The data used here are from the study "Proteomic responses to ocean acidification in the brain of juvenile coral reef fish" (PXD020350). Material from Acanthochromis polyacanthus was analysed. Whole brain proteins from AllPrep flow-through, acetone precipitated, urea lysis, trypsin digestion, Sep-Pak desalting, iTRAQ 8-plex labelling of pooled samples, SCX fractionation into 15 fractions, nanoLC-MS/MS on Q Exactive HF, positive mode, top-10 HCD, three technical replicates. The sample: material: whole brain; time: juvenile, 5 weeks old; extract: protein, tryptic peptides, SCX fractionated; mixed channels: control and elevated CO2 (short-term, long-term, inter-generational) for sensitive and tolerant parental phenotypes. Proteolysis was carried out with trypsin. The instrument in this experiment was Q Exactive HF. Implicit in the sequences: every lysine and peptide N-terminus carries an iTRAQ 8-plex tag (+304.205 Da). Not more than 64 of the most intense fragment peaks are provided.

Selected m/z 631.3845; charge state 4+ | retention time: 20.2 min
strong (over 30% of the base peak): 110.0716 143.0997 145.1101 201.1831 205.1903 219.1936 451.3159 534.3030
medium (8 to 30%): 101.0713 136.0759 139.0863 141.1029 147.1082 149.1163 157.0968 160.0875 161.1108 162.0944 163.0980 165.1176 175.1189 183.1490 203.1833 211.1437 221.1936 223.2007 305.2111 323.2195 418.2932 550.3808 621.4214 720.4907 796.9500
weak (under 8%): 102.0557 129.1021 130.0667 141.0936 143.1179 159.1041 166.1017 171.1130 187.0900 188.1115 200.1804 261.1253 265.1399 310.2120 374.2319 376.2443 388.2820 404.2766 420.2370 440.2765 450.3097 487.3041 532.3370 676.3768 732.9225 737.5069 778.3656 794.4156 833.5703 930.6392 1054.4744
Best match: KAHENYLQPLVAVK
Probability correct: 0.99
Other possibilities: none
Formula: C95[13C]21H192N29[15N]3O29 | Mass error: -2.4 ppm | Matched intensity: 26% | Backbone bonds with an ion: 9 of 13 | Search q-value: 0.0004 | Neutral mass: 2521.509 Da | Stretches of unproven order: A2-Y6
Fragment ions: y1 at 451.3159, y2 at 550.3808, y3 at 621.4214, y4 at 720.4907, y5 at 833.5703, y6 at 930.6392, b1 at 737.5069, b6²⁺ at 676.3768, b7²⁺ at 732.9225, b8²⁺ at 796.9500, PLV internal at 310.2120, imm. Q at 101.0713, imm. E at 102.0557, imm. H at 110.0716, imm. Y at 136.0759, tag ion at 305.2111